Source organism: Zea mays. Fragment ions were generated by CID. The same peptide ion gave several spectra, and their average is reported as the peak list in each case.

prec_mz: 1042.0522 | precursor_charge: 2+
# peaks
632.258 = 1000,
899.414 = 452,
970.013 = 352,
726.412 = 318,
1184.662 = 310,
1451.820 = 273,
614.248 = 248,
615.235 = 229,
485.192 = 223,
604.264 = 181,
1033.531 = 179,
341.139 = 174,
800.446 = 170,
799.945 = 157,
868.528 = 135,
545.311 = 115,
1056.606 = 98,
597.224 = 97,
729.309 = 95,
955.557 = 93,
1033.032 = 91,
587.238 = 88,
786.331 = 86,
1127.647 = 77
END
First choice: GSPNEFPGIGATSPLLWLAR (0.99)
Mods: none; Monoisotopic mass: 2082.0898 Da; Stretches of unproven order: G1-S2, P3-E5, P14-L16, W17-R20
Fragment matches:
632.258: b6
899.414: b9
970.013: y18^2
726.412: y14^2
1184.662: y11
1451.820: y14
614.248: b6-H2O
615.235: b6-NH3
485.192: b5
604.264: a6
1033.531: prec-NH3^2
341.139: PNE internal
800.446: y15^2 13C
799.945: y15^2
868.528: y7
545.311: y4
1056.606: y9
729.309: b7
955.557: y8
1033.032: prec-H2O^2
786.331: b8
1127.647: y10